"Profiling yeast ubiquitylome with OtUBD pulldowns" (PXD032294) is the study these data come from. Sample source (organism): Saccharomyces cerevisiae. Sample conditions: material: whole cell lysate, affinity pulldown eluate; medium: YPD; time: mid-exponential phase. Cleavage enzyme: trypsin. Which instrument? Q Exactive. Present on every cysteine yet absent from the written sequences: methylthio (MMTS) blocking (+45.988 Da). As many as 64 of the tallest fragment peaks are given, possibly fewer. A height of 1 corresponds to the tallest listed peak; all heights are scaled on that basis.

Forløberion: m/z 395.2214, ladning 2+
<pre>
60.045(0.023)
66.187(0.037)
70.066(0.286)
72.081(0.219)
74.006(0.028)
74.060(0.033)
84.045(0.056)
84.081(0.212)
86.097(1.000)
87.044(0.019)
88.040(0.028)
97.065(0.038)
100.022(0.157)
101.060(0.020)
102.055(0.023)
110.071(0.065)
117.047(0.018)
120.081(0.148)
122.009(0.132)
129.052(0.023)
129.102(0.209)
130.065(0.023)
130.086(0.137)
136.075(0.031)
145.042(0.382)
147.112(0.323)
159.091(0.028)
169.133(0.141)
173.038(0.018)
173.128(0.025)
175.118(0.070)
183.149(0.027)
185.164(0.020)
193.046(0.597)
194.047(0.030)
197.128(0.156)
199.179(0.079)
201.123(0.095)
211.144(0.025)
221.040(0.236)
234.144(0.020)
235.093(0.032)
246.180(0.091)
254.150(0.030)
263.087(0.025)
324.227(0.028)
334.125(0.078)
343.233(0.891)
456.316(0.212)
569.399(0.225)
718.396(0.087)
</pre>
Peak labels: 147.112 is y1, 246.180 is y2, 343.233 is y3, 456.316 is y4, 569.399 is y5, 718.396 is y6, 221.040 is b2, 334.125 is b3, 129.102 is y1-H2O, 130.086 is y1-NH3, 193.046 is a2, 169.133 is int. PV-CO, 183.149 is int. LP-CO, 197.128 is int. PV, 211.144 is int. LP, 235.093 is int. CL-CO, 263.087 is int. CL, 324.227 is int. LLP, 70.066 is immonium P, 72.081 is immonium V, 84.081 is immonium K-NH3, 86.097 is immonium L/I, 194.047 is a2 iso1
Proposed peptide: ACLLPVK
Confidence: confident, 99%
Not ruled out: -
Modified residues: only the fixed ones | Elemental formula: C35H64N8O8S2 | Matched intensity: 76% | Cleavage: one end was not made by the enzyme